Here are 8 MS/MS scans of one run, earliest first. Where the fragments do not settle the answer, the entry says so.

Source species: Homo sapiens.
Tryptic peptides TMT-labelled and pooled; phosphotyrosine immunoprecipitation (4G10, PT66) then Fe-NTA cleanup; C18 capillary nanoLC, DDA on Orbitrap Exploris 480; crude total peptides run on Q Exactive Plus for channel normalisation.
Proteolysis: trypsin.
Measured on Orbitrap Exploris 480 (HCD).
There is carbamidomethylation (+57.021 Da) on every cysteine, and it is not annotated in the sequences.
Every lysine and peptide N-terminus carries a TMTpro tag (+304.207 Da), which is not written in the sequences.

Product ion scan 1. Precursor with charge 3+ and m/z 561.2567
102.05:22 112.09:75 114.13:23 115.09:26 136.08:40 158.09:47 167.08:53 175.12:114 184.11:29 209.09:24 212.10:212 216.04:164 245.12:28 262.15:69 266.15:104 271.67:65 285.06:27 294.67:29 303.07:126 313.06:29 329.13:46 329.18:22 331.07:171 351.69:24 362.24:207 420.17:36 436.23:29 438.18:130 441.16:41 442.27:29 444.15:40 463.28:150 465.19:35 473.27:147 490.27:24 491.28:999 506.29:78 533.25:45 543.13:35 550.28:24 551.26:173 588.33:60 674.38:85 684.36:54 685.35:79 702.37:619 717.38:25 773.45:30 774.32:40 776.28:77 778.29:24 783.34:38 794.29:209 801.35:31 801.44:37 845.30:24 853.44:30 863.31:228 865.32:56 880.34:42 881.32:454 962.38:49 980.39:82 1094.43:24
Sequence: Y(+79.97)ESSENEQRR [tentative, 55%] / YESS(+79.97)ENEQRR [doubtful, 20%] / YES(+79.97)SENEQRR [doubtful, 10%]
The doubt is over which residue is modified.
From protein: Pyrin and HIN domain-containing protein 1 (PYHIN1, Q6K0P9)
Fragment annotation for the first candidate: {"102.05": "immonium E", "112.09": "immonium R-NH3", "136.08": "immonium Y", "158.09": "y1-NH3", "175.12": "y1", "294.67": "y4 2+", "351.69": "y5 2+", "588.33": "y4", "684.36": "y5-H2O", "685.35": "y5-NH3", "702.37": "y5", "962.38": "b5-H2O", "980.39": "b5", "1094.43": "b6"}

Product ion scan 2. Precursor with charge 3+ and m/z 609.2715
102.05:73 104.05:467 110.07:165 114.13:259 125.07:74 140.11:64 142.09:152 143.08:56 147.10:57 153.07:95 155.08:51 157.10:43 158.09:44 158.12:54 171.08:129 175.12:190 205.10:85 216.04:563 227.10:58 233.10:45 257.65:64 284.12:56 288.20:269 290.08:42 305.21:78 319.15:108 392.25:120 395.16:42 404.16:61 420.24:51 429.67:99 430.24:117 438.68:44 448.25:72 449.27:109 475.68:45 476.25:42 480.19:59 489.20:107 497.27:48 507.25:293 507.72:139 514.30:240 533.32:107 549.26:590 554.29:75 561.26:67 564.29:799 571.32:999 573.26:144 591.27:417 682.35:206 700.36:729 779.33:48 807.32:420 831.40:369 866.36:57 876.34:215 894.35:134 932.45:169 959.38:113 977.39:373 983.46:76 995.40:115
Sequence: SGDY(+79.97)STMEGPELR [confident, 99%]
Modified residues: phosphorylation on Y4 | From protein: Rho GTPase-activating protein 39 (ARHGAP39, Q9C0H5) | Residues whose order the peaks leave open: P10-E11
Fragment annotation: {"102.05": "immonium E", "104.05": "immonium M", "155.08": "int. GP", "158.09": "y1-NH3", "175.12": "y1", "205.10": "int. TM-CO", "216.04": "immonium Y(ph)", "227.10": "int. PE", "233.10": "int. TM", "257.65": "y4 2+", "284.12": "int. EGP", "288.20": "y2", "305.21": "tag ion", "392.25": "b1", "449.27": "b2", "497.27": "y4-NH3", "514.30": "y4", "554.29": "y5-NH3", "564.29": "b3", "571.32": "y5", "682.35": "y6-H2O", "700.36": "y6", "779.33": "a4", "807.32": "b4", "831.40": "y7", "866.36": "a5", "876.34": "b5-H2O", "894.35": "b5", "932.45": "y8", "977.39": "b6-H2O", "995.40": "b6"}

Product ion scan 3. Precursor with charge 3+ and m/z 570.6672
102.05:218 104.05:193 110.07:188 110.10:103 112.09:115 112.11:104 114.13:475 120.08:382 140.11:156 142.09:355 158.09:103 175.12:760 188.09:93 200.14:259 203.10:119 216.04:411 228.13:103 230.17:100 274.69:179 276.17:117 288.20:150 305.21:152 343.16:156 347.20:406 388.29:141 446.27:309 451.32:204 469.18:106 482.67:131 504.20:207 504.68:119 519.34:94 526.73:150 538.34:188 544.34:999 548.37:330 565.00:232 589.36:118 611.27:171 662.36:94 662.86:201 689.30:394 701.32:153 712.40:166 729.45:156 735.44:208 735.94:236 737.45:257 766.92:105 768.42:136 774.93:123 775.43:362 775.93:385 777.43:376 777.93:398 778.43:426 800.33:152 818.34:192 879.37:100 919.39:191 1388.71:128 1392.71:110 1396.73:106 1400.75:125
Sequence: TIY(+79.97)KEVIR [fairly confident, 90%]
Modified residues: phosphorylation on Y3 | From protein: Envoplakin (EVPL, Q92817) | Residues whose order the peaks leave open: T1-I2, Y3-E5
Fragment annotation: {"102.05": "immonium E", "112.09": "immonium R-NH3", "158.09": "y1-NH3", "175.12": "y1", "216.04": "immonium Y(ph)", "288.20": "y2", "305.21": "tag ion", "519.34": "b2", "565.00": "precursor-NH3 3+", "662.36": "b5 2+"}

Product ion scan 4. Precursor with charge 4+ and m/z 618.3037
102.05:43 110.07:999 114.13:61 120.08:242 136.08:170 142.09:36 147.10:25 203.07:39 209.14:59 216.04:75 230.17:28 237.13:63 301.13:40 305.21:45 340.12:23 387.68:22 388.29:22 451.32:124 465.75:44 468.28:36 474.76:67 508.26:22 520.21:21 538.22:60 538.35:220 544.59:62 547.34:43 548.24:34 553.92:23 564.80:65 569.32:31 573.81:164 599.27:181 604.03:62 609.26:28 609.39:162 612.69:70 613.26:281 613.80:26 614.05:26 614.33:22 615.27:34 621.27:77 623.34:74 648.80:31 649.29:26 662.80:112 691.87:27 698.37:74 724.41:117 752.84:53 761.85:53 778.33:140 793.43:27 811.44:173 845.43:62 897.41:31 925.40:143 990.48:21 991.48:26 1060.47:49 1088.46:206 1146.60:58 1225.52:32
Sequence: Y(+79.97)TEFYHVPTHSDASK [tentative, 60%] / YTEFY(+79.97)HVPTHSDASK [doubtful, 35%]
The doubt is over which residue is modified.
From protein: PDZ and LIM domain protein 5 (PDLIM5, Q96HC4)
Fragment annotation for the first candidate: {"102.05": "immonium E", "110.07": "immonium H", "120.08": "immonium F", "136.08": "immonium Y", "203.07": "int. SD", "209.14": "int. HV-CO", "216.04": "immonium Y(ph)", "237.13": "int. HV", "301.13": "int. YH", "305.21": "tag ion", "340.12": "int. HSD", "451.32": "y1", "465.75": "y6-H2O 2+", "474.76": "y6 2+", "538.22": "int. PTHSD", "538.35": "y2", "548.24": "b1", "553.92": "b10 3+", "564.80": "y8-H2O 2+", "573.81": "y8 2+", "609.26": "int. PTHSDA", "609.39": "y3", "613.26": "b6 2+", "613.80": "precursor-H2O 4+", "614.05": "precursor-NH3 4+", "614.33": "y9-H2O 2+", "621.27": "b12 3+", "623.34": "y9 2+", "649.29": "b2", "662.80": "b7 2+", "691.87": "y10 2+", "724.41": "y4", "752.84": "b9-H2O 2+", "761.85": "b9 2+", "778.33": "b3", "793.43": "y5-H2O", "811.44": "y5", "897.41": "a4", "925.40": "b4", "1060.47": "a5", "1088.46": "b5", "1146.60": "y8", "1225.52": "b6"}

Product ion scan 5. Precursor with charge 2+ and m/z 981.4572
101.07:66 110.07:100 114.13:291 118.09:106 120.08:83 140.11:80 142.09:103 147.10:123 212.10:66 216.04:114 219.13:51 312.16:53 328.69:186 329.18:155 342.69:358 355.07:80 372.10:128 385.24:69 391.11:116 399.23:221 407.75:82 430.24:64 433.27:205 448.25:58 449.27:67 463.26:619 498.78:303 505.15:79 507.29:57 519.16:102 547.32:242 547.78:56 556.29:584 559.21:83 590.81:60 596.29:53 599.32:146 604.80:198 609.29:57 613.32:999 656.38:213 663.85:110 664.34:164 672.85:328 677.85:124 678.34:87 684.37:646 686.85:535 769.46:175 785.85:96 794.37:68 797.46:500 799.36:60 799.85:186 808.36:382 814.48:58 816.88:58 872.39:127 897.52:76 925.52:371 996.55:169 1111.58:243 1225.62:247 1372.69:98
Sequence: QNHLQADNFY(+79.97)QTV [confident, 99%]
Modified residues: phosphorylation on Y10 | From protein: Cysteine-rich motor neuron 1 protein (CRIM1, Q9NZV1) | Residues whose order the peaks leave open: none
Fragment annotation: {"101.07": "immonium Q", "110.07": "immonium H", "118.09": "y1", "120.08": "immonium F", "216.04": "immonium Y(ph)", "219.13": "y2", "329.18": "y3-H2O", "372.10": "int. Y(+79.97)Q", "391.11": "int. FY(+79.97)", "433.27": "b1", "498.78": "b6 2+", "505.15": "int. NFY(+79.97)", "519.16": "int. FY(+79.97)Q", "547.32": "b2", "547.78": "b7-NH3 2+", "556.29": "b7 2+", "604.80": "b8-NH3 2+", "613.32": "b8 2+", "656.38": "a3", "677.85": "b9-H2O 2+", "678.34": "b9-NH3 2+", "684.37": "b3", "686.85": "b9 2+", "769.46": "a4", "797.46": "b4", "799.36": "b10-H2O 2+", "799.85": "b10-NH3 2+", "808.36": "b10 2+", "872.39": "b11 2+", "897.52": "a5", "925.52": "b5", "996.55": "b6", "1111.58": "b7", "1225.62": "b8", "1372.69": "b9"}

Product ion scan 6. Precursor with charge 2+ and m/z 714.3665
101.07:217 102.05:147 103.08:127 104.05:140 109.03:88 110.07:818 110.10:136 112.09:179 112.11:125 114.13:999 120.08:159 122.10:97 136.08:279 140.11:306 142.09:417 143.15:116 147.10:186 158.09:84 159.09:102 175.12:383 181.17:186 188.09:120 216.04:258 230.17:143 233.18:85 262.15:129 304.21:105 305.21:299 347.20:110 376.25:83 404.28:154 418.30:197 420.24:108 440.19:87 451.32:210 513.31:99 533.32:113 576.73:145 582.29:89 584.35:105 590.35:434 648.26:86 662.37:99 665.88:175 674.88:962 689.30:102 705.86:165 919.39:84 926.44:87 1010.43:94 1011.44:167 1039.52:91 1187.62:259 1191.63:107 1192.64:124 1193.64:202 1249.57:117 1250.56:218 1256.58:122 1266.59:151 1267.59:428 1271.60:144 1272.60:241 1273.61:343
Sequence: LY(+79.97)TYIQSR [leaning, 65%] / LYTY(+79.97)IQSR [doubtful, 25%]
The doubt is over which residue is modified.
From protein: Dual specificity tyrosine-phosphorylation-regulated kinase 3 (DYRK3, O43781)
Fragment annotation for the first candidate: {"101.07": "immonium Q", "112.09": "immonium R-NH3", "136.08": "immonium Y", "158.09": "y1-NH3", "175.12": "y1", "216.04": "immonium Y(ph)", "262.15": "y2", "305.21": "tag ion", "418.30": "b1", "705.86": "precursor-NH3 2+", "1010.43": "y7"}

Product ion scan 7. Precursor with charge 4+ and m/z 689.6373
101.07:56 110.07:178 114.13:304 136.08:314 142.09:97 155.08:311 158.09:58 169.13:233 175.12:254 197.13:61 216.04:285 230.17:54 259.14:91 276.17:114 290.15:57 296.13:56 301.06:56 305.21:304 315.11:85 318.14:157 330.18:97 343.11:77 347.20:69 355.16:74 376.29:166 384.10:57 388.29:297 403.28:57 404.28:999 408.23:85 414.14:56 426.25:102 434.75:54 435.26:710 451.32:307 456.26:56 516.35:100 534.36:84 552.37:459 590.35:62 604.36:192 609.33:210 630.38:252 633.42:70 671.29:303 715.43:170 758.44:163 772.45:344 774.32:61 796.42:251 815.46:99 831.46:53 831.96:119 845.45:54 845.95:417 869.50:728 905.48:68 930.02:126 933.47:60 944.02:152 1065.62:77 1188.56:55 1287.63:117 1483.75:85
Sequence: VPEQGY(+79.97)TKVPVPGYTK [confident, 98%]
Modified residues: phosphorylation on Y6 | From protein: Small proline-rich protein 3 (SPRR3, Q9UBC9) | Residues whose order the peaks leave open: P2-E3, Y6-K8, P10-V11
Fragment annotation: {"101.07": "immonium Q", "136.08": "immonium Y", "155.08": "int. PG", "169.13": "int. VP-CO", "197.13": "int. VP", "216.04": "immonium Y(ph)", "301.06": "int. GY(+79.97)", "305.21": "tag ion", "318.14": "int. PGY", "355.16": "int. PEQ", "376.29": "a1", "404.28": "b1", "426.25": "y5-H2O 2+", "435.26": "y5 2+", "451.32": "y1", "534.36": "y2-H2O", "552.37": "y2", "630.38": "b3", "633.42": "int. TKV", "715.43": "y3", "758.44": "b4", "772.45": "y4", "796.42": "b8 2+", "815.46": "b5", "845.95": "b9 2+", "869.50": "y5", "944.02": "b11 2+", "1065.62": "y7"}

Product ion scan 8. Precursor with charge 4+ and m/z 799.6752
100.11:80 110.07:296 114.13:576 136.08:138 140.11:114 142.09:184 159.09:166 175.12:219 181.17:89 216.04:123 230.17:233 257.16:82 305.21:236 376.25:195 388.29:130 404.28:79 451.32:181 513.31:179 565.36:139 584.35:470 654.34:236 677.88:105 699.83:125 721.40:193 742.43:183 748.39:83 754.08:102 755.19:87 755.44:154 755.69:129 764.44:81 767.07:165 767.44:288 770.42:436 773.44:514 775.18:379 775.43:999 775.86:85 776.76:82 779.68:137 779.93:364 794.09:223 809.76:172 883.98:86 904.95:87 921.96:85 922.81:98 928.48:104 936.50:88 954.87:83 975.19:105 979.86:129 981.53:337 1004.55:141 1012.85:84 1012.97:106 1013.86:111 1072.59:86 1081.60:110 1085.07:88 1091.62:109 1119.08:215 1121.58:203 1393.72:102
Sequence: AHAWPS(+79.97)PYKDY(+79.97)EVKK [tentative, 55%] / AHAWPSPY(+79.97)KDY(+79.97)EVKK [tentative, 40%]
The doubt is over which residue is modified.
From protein: Retinoic acid-induced protein 3 (GPRC5A, Q8NFJ5)
Fragment annotation for the first candidate: {"110.07": "immonium H", "136.08": "immonium Y", "159.09": "immonium W", "216.04": "immonium Y(ph)", "257.16": "b2 2+", "305.21": "tag ion", "376.25": "b1", "451.32": "y1", "513.31": "b2", "584.35": "b3", "677.88": "y5 2+", "721.40": "y9 3+", "742.43": "a4", "770.42": "b4", "775.18": "precursor-H3PO4 4+", "775.43": "precursor-H3PO4 4+ isotope", "936.50": "b6-H3PO4", "1072.59": "y9-H2O 2+", "1081.60": "y9 2+"}